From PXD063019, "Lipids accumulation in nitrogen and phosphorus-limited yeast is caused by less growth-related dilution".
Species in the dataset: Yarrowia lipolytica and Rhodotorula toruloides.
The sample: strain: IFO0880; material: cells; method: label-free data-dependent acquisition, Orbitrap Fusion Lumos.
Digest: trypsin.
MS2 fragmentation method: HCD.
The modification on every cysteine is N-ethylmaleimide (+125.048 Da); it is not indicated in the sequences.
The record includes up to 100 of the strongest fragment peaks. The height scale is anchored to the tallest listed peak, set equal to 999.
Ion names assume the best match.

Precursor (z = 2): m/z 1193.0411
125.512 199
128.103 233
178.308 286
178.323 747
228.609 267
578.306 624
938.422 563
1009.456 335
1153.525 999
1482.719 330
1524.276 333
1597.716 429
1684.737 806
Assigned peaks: 578.306 [y6] | 938.422 [y10] | 1009.456 [y11] | 1153.525 [y13] | 1597.716 [y17] | 1684.737 [y18]
Top hit: NTVDSALSDSELGSASASDGGFAAR 0.90
Precursor error: -2.2 ppm; Share of listed intensity explained: 61%; Cleavages seen: 6 of 24; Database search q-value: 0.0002; Protein match: FGENESH: predicted gene_9.364 protein (FGENESH: predicted gene_9.364, A0A0K3CKD7); Order not fixed by the main ion series: N1-L7, D9-L12, G13-S14, S16-D19, G20-R25